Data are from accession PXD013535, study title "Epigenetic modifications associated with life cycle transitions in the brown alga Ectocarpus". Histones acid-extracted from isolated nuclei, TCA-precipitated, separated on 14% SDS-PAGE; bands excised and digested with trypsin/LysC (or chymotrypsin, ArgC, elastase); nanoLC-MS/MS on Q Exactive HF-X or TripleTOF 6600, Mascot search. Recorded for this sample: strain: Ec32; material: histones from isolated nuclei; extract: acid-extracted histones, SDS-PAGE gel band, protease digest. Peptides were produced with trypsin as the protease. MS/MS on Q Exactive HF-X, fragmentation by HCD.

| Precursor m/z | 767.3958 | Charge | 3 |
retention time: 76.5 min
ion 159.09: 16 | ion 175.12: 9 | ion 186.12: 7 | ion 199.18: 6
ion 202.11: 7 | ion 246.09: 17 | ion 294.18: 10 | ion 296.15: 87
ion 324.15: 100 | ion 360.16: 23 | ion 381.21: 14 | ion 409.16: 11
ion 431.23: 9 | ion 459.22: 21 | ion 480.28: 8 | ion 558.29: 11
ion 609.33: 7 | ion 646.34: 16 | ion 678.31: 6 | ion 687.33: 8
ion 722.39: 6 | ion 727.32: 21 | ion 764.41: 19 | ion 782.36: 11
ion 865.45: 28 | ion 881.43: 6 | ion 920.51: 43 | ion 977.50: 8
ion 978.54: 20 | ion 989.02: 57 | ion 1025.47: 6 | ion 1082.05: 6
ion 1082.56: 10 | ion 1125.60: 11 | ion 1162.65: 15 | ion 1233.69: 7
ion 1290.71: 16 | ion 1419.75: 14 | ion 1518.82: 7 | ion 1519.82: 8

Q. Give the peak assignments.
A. 159.09 (W immonium) | 186.12 (int(GK)) | 294.18 (y2) | 296.15 (a2) | 324.15 (b2) | 360.16 (int(PFD)) | 381.21 (y3) | 459.22 (int(PFDV)) | 480.28 (y4) | 558.29 (int(PFDVV)) | 609.33 (y5) | 687.33 (int(PFDVVE)) | 782.36 (b6) | 881.43 (b7) | 920.51 (y8) | 989.02 (y19++) | 1082.05 (y20++) | 1082.56 (y20++ isotope) | 1162.65 (y11) | 1233.69 (y12) | 1290.71 (y13) | 1419.75 (y14) | 1518.82 (y15) | 1519.82 (y15 isotope)

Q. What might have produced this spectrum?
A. HWPFDVVEGAGGKPTIEVSFK
Posterior probability: 99%
Close rivals: -